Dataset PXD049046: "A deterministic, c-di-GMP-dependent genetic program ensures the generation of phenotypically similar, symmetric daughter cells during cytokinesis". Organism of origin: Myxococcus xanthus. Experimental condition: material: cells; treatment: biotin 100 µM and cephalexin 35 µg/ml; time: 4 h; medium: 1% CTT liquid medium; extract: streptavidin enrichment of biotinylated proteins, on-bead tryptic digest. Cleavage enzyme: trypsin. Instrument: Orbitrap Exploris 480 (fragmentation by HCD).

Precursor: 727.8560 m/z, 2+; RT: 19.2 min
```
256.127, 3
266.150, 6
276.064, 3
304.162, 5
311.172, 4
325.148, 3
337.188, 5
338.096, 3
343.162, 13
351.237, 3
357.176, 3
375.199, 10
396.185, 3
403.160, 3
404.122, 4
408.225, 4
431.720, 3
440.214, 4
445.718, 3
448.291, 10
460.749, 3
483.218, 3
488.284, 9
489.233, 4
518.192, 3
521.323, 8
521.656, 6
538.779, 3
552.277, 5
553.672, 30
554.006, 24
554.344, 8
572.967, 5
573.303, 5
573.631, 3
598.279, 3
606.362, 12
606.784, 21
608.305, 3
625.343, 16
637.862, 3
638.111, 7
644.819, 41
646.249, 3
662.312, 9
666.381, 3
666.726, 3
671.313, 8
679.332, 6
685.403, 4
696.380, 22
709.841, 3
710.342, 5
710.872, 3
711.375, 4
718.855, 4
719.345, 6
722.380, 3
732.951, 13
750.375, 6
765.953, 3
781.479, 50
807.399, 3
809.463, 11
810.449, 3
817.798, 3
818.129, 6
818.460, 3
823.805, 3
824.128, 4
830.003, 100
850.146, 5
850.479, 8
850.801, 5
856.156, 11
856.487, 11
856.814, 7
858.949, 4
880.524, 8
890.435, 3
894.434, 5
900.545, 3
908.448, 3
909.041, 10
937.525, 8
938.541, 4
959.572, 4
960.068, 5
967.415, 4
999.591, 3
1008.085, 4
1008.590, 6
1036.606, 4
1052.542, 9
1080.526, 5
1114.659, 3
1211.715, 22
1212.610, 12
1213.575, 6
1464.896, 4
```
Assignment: LEC[Carbamidomethyl]DQLAHLAER (0.99)
Formula: C60H99N19O21S | Theoretical neutral mass: 1453.6984 Da | Error: -0.6 ppm | Protein: Uncharacterized protein (MXAN_2098, Q1DAJ7) | Residues: 214-225 | Stretches of unproven order: E11-R12
Labelled peaks:
mz,ion
304.16,y2
357.18,internal-DQL
375.20,y3
403.16,b3
404.12,internal-C[Carbamidomethyl]DQ
460.75,y8-NH3^2+
488.28,y4
518.19,b4
598.28,y10-NH3^2+
606.78,y10^2+
608.31,y5-NH3
625.34,y5
646.25,b5
662.31,y11-H2O^2+
671.31,y11^2+
696.38,y6
718.86,prec-H2O^2+
719.35,prec-NH3^2+
809.46,y7
937.53,y8
967.42,b8
1052.54,y9
1080.53,b9